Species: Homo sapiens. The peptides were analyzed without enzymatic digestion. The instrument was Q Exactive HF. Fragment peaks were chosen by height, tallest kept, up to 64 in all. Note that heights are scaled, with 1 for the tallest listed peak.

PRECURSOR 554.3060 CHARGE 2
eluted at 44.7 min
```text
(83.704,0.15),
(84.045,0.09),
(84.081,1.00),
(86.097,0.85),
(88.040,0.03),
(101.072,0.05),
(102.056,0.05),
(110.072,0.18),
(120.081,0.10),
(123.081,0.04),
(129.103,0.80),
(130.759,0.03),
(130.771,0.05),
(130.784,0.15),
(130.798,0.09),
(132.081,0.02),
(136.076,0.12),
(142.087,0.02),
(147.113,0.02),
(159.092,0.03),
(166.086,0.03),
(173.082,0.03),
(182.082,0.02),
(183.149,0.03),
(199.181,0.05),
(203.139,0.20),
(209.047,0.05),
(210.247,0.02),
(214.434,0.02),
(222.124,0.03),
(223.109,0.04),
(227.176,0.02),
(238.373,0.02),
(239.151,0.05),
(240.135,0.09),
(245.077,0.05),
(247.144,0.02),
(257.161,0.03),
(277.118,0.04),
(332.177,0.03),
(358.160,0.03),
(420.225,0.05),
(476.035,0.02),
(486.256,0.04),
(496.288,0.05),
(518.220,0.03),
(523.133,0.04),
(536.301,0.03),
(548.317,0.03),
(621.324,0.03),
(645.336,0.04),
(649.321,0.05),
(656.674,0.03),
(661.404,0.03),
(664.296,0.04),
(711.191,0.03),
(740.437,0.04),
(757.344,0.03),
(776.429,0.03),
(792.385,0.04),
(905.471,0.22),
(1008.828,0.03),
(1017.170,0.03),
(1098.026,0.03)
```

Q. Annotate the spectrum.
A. 203.139: y2 +LA, 257.161: b2 +KQ, 420.225: b3 +Y, 548.317: b4 +K, 332.177: b5 2+ +D, 792.385: b6 +E, 905.471: b7 +L, 239.151: b2-H2O, 240.135: b2-NH3, 645.336: b5-H2O, 358.160: DEL internal, 486.256: KDEL internal, 84.045: imm. E-H2O, 84.081: imm. K-NH3, 86.097: imm. L/I, 88.040: imm. D, 101.072: imm. Q, 102.056: imm. E, 136.076: imm. Y

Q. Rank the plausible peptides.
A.
* KQYKDELLA | confident

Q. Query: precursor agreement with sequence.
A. The calculated m/z is 554.3059, so the error is +0.2 ppm.

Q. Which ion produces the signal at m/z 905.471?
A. m/z 905.471 is assigned as b7, that is, the first 7 residues (KQYKDEL), charge 1+.

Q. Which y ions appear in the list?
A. y2.